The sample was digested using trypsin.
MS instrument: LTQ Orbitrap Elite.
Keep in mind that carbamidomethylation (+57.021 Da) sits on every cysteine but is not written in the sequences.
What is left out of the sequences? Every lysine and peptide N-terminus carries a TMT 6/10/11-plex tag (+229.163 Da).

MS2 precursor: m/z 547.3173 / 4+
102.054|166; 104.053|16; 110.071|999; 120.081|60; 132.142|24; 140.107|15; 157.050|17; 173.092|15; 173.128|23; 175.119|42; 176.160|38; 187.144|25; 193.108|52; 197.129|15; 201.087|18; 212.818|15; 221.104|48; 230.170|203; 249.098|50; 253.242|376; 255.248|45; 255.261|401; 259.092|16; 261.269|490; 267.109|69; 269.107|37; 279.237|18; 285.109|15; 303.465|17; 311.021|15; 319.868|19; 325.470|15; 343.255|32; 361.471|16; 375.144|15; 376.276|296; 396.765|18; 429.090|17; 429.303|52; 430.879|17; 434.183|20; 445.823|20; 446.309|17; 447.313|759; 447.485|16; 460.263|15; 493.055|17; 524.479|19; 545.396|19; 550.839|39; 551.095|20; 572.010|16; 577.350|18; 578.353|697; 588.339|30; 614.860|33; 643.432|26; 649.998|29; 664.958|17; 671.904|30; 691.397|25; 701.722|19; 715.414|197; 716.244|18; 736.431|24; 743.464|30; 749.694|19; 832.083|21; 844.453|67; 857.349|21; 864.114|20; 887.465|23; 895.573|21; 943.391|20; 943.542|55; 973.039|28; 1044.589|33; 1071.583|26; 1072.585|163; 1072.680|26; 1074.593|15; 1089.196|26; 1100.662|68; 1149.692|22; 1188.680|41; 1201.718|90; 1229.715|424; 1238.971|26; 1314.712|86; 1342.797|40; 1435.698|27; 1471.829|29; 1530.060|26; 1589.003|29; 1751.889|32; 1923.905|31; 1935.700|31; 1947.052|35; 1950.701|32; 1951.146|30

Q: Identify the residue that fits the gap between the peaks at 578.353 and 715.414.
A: The residue matching the gap of 137.061 is histidine (H), residue mass 137.059.

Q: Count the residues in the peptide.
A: 13 amino acid residues.

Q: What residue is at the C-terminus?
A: Lysine (K).

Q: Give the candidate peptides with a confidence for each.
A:
- LKAEAEEIEHMAK - 0.99

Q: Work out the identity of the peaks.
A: 102.054: imm E; 104.053: imm M; 110.071: imm H; 173.092: int AE-CO; 201.087: int AE; 230.170: cleaved tag; 249.098: int EH-H2O; 259.092: int EE; 267.109: int EH; 269.107: int HM; 343.255: b1; 376.276: y1; 429.303: y2-H2O; 447.313: y2; 550.839: b6²⁺; 578.353: y3; 671.904: b8²⁺; 715.414: y4; 736.431: b9²⁺; 844.453: y5; 1072.680: a6; 1100.662: b6; 1201.718: a7; 1229.715: b7; 1342.797: b8; 1471.829: b9

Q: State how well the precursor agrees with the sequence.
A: By calculation the m/z is 547.3169, which means an error of +0.7 ppm.

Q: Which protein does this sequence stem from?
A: Major vault protein (MGAL_10B012467, A0A8B6H6N9), residues 662 to 674 (other genes whose proteins hold it: 1).

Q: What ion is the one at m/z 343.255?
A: The peak at m/z 343.255 is the ion b1, which here means the first residue (L), charge 1+.